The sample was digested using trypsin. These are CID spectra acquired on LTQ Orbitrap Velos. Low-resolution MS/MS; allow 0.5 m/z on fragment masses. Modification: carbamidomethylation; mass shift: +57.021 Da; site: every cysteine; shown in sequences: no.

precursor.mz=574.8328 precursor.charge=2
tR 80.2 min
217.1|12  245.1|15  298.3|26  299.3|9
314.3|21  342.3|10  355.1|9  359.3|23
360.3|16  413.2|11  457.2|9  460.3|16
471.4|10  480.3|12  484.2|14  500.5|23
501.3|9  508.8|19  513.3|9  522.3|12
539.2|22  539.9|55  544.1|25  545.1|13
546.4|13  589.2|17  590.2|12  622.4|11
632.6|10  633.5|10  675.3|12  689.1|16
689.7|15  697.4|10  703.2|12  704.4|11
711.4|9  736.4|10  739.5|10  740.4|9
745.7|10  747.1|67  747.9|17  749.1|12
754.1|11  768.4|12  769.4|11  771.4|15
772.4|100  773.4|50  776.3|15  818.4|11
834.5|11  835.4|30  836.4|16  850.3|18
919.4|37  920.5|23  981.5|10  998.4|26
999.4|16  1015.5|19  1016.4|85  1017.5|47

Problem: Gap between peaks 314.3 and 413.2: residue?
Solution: For a gap of 98.9, the match is valine (V), with residue mass 99.1.

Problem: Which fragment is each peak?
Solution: y_2 +YK(+4) = 314.3, y_3 +V = 413.2, y_5 +DF = 675.3, y_6 +P = 772.4, y_7 +F = 919.4, y_7 2+ = 460.3, y_8 +P = 1016.4, y_8 2+ = 508.8, b_5 = 589.2, b_6 +F = 736.4, b_7 +V = 835.4, b_8 +Y = 998.4, b_3-H2O = 359.3, b_4-NH3 = 457.2, b_7-NH3 = 818.4, b_8-NH3 = 981.5, y_6 isotope = 773.4, b_7 isotope = 836.4, y_7 isotope = 920.5, b_8 isotope = 999.4, y_8 isotope = 1017.5

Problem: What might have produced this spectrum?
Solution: K(+4)PFPDFVYK(+4), 0.99

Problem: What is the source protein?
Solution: Dihydropyrimidinase-related protein 2 (DPYSL2, Q16555), residues 472 to 480.